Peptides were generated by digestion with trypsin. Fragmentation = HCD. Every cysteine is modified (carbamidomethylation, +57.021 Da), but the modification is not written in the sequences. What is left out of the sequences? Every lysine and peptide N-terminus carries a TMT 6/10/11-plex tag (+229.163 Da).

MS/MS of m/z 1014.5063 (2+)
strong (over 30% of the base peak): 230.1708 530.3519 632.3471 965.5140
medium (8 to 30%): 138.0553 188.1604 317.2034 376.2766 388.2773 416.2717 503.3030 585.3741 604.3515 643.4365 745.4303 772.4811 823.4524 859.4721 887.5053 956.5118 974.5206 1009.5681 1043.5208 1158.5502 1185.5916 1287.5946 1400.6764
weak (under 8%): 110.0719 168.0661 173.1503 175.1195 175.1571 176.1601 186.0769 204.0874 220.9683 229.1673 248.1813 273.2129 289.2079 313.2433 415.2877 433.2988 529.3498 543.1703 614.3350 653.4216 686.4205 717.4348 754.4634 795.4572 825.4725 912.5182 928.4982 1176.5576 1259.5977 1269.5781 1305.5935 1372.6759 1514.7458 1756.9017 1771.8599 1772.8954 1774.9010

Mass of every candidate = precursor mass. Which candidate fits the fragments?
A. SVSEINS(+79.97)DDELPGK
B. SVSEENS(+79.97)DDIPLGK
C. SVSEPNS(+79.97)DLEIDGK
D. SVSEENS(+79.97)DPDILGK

A; SVSEINS(+79.97)DDELPGK. In terms of matched b and y ions, the counts are 12 for A, 7 for B, 6 for C and 6 for D.

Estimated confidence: 0.99
Matched peaks:
y1 +K: 376.2766
y2 +G: 433.2988
y3 +P: 530.3519
y4 +L: 643.4365
y5 +E: 772.4811
y6 +D: 887.5053
b1 +S: 317.2034
b2 +V: 416.2717
b3 +S: 503.3030
b4 +E: 632.3471
b5 +I: 745.4303
b6 +N: 859.4721
y2-H2O: 415.2877
y5-H2O: 754.4634
y9-H3PO4: 1185.5916
y12-H3PO4: 1514.7458
b4-H2O: 614.3350
b7-H3PO4: 928.4982
b8-H3PO4: 1043.5208
b9-H3PO4: 1158.5502
b10-H3PO4: 1287.5946
b11-H3PO4: 1400.6764
a1: 289.2079
a2: 388.2773
a4: 604.3515
a5: 717.4348
prec-H3PO4^2+: 965.5140
tag ion: 230.1708